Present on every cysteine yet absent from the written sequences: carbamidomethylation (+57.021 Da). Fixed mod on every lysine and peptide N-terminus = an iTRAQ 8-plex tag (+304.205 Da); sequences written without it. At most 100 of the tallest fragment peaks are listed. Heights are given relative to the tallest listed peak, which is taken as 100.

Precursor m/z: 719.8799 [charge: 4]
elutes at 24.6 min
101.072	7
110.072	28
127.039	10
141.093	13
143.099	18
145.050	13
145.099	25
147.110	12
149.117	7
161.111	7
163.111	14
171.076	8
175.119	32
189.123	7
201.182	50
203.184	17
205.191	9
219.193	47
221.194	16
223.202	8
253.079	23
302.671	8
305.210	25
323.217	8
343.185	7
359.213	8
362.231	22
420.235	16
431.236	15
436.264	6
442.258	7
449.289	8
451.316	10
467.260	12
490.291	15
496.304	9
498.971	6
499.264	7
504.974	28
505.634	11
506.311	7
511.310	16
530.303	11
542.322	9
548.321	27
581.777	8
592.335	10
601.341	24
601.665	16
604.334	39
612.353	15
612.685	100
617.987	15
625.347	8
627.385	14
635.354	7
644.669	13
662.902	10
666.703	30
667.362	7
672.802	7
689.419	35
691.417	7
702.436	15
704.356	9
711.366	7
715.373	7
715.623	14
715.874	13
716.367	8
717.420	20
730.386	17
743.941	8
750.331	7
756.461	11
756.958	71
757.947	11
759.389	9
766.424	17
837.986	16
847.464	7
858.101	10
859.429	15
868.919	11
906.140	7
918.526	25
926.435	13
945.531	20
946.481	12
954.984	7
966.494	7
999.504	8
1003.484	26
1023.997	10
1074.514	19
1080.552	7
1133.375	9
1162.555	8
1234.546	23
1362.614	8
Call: GQNLIDKHQCAGSEEAVQQR
Est. probability: 0.99
Close rivals: nothing close
Error: +2.9 ppm
Share of listed intensity explained: 37%
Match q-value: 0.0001
Species: Penaeus vannamei
Cleavage: one end was not made by the enzyme
Stretches of unproven order: G12-S13
Peak annotations: b3 at 604.334, b7 2+ at 689.419, y1 at 175.119, immonium H at 110.072, b9 3+ at 548.321, y9 at 1003.484, whole tag at 305.210, y5 at 601.341, y11 at 1234.546, b1 at 362.231, b6 at 945.531, b4 at 717.420, y10 at 1074.514, y6 at 730.386, b10 3+ at 601.665, b2 at 490.291, y3 at 431.236, y7 at 859.429, p-NH3 4+ at 715.623, y14 3+ at 644.669, p-NH3 4+ iso1 at 715.874, b8 3+ at 505.634, b8 2+ at 757.947, y4 at 530.303, y15 2+ at 1023.997, b15 3+ at 759.389, y12 at 1362.614, b11 3+ at 625.347, b14 3+ at 716.367, p-H2O 4+ at 715.373, y14 2+ at 966.494, immonium Q at 101.072, y16 2+ at 1080.552, y12-H2O 2+ at 672.802, y13 2+ at 750.331

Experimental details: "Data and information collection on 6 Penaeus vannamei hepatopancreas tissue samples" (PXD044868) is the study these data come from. Species of origin: Penaeus vannamei. Recorded for this sample: material: hepatopancreas; treatment: white spot syndrome virus infection; time: 12 h post infection. The protease used was trypsin. Spectra were acquired on Q Exactive HF.